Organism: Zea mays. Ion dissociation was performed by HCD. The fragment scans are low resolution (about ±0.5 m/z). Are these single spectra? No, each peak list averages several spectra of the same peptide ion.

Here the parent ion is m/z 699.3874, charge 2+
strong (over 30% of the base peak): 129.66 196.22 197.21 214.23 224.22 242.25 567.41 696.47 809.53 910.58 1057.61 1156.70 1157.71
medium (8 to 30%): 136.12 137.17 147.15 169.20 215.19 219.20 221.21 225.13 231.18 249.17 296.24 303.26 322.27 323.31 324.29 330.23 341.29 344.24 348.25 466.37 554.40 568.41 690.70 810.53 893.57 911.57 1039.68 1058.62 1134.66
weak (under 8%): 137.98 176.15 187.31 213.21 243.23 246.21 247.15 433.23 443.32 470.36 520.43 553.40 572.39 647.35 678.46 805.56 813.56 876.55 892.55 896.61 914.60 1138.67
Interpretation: QIVFTLETYGVK
How sure: 99%
Modifications: none
Calculated mass: 1396.7602 Da
Explained intensity: 68%
Bonds covered: 10 of 11
Order taken from the database: Q1-I2
Interpreted peaks: 147.15 -> y1, 246.21 -> y2, 303.26 -> y3, 466.37 -> y4, 567.41 -> y5, 696.47 -> y6, 809.53 -> y7, 910.58 -> y8, 1057.61 -> y9, 1156.70 -> y10, 242.25 -> b2, 341.29 -> b3, 678.46 -> y6-H2O, 892.55 -> y8-H2O, 893.57 -> y8-NH3, 1039.68 -> y9-H2O, 520.43 -> y9-H2O²⁺, 1138.67 -> y10-H2O, 224.22 -> b2-H2O, 323.31 -> b3-H2O, 470.36 -> b4-H2O, 572.39 -> b5-NH3, 813.56 -> b7-H2O, 914.60 -> b8-H2O, 1134.66 -> b10-H2O, 214.23 -> a2, 690.70 -> prec-H2O²⁺, 136.12 -> imm Y, 568.41 -> y5+i, 810.53 -> y7+i, 911.57 -> y8+i, 1058.62 -> y9+i, 1157.71 -> y10+i